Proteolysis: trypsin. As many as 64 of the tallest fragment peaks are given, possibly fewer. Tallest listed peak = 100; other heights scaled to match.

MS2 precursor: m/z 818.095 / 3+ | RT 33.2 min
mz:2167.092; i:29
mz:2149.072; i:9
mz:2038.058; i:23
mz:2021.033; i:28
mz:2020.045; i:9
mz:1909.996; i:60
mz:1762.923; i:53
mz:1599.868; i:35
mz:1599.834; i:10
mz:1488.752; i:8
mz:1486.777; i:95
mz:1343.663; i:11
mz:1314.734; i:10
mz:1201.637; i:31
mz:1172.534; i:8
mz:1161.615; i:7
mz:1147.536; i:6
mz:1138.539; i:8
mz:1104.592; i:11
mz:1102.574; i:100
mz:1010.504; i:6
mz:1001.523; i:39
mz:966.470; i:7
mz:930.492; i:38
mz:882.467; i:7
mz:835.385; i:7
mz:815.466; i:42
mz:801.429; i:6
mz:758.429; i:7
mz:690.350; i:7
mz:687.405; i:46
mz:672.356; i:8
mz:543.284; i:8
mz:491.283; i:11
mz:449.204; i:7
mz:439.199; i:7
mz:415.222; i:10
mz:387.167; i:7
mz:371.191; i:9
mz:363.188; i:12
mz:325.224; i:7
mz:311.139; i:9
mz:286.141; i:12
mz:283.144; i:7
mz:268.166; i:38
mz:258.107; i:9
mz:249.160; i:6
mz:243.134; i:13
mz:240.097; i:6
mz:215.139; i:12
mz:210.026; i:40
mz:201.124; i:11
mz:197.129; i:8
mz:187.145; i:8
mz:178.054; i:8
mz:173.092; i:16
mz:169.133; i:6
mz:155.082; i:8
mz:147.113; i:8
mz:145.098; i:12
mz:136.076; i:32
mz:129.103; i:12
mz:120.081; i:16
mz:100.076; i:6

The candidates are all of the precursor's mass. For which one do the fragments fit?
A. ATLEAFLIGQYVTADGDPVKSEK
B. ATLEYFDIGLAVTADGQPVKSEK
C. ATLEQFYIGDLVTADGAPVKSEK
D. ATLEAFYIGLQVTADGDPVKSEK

Which one? C, ATLEQFYIGDLVTADGAPVKSEK. Matched b and y fragment ions: 8 for A, 9 for B, 21 for C and 9 for D.

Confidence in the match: 0.99
Marked peaks: y11 = 1102.57 | y15 = 1486.78 | y18 = 1910.00 | y17 = 1762.92 | y6 = 687.41 | y8 = 815.47 | y10 = 1001.52 | b3-18 = 268.17 | y9 = 930.49 | y16 = 1599.87 | immonium Y = 136.08 | y12 = 1201.64 | y20 = 2167.09 | y19-17 = 2021.03 | y19 = 2038.06 | immonium F = 120.08 | b2 = 173.09 | int LE = 243.13 | int TL = 215.14 | int IGD = 286.14 | y3 = 363.19 | a2 = 145.10 | y1-18 = 129.10 | y4 = 491.28 | int VT = 201.12 | b4 = 415.22 | y13 = 1314.73 | y20-18 = 2149.07 | int FY = 311.14 | int EQ = 258.11 | y19-18 = 2020.05 | int LEQ = 371.19 | b10 = 1138.54 | int PV = 197.13 | b5 = 543.28 | y1 = 147.11 | b2-18 = 155.08 | int TL-28 = 187.15 | b6 = 690.35 | int QFY = 439.20 | int YIGD = 449.20 | int PVK = 325.22 | int FY-28 = 283.14 | int PV-28 = 169.13 | int EQ-18 = 240.10